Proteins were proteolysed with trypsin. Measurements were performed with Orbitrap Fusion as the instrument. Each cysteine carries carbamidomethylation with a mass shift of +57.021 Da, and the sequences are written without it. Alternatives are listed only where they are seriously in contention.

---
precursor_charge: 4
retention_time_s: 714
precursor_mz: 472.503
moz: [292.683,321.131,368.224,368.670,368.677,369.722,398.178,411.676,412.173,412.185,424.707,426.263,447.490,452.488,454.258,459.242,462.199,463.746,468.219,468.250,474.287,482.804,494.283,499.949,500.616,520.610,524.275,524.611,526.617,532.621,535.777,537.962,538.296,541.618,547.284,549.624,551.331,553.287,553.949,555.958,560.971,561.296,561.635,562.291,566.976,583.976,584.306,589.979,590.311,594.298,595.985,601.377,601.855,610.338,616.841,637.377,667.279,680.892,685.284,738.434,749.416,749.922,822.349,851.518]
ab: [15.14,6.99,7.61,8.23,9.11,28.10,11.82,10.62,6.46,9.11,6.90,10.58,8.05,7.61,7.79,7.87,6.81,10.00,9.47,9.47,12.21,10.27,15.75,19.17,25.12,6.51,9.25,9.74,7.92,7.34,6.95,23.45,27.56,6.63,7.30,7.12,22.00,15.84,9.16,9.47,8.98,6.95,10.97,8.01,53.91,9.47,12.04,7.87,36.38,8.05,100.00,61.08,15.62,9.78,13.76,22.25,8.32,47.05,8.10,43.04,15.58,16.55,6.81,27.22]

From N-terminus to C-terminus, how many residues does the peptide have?
It contains 17 residues.

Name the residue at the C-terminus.
K (lysine).

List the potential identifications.
TSSNHSATHLLHQGLRK
Confidence: confident
Alternatives: n/a

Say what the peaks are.
292.68 y5-NH3++
369.72 y6++
426.26 y7++
454.26 y12+++
462.20 b9++
468.25 precursor-NH3++++
474.29 y8-NH3++
482.80 y8++
499.95 y13+++
537.96 y14+++
538.30 y14+++ M+1
551.33 y9++
566.98 y15+++
595.99 y16+++
601.38 y5
601.86 y10++
637.38 y11++
667.28 b7-H2O
680.89 y12++
685.28 b7
738.43 y6
749.42 y13++
749.92 y13++ M+1
851.52 y7

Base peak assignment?
At m/z 595.985: y16+++, corresponding to the last 16 residues (SSNHSATHLLHQGLRK), charge 3+.

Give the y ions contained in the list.
y5, y6, y7, y8, y9, y10, y11, y12, y13, y14, y15 and y16.

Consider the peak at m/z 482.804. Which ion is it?
The identity of the m/z 482.804 peak is y8++: the last 8 residues (LLHQGLRK), charge 2+.